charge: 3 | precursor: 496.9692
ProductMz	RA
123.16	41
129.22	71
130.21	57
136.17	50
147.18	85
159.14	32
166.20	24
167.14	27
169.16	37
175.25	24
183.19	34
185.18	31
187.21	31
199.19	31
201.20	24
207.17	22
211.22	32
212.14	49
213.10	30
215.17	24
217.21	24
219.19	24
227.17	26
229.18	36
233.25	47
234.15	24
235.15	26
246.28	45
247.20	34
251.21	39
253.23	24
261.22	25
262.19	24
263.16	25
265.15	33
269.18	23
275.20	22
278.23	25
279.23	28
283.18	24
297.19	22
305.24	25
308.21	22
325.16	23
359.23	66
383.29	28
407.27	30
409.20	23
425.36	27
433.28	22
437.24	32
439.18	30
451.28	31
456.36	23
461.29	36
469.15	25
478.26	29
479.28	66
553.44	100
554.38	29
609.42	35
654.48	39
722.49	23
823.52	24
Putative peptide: IPNFLHLTPPIVK 99%
PTMs: none | Error: -0.4 ppm | Matched intensity: 26% | Backbone bonds with an ion: 9 of 12 | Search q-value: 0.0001 | From protein: 28S ribosomal protein S35, mitochondrial (551939, A0A7M7R8T2) | Residues: 108-120 | Species: Apis mellifera | Observed mass: 1487.886 Da | Residues whose order the peaks leave open: I1-P2, F4-H6
Fragment ions: y1 at 147.18 | y2 at 246.28 | y3 at 359.23 | y4 at 456.36 | y5 at 553.44 | y6 at 654.48 | b2 at 211.22 | b3 at 325.16 | b6 at 722.49 | b8^2 at 469.15 | b3-NH3 at 308.21 | a2 at 183.19 | a3 at 297.19 | y5 iso1 at 554.38

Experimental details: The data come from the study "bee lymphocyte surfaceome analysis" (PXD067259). The origin of the sample is Apis mellifera. Sample details: material: hemocytes; extract: cell-surface tryptic shaving peptides. The proteins had been digested by trypsin. Instrument and fragmentation method: Orbitrap Exploris 240, HCD. Fragment tolerance: 0.5 m/z.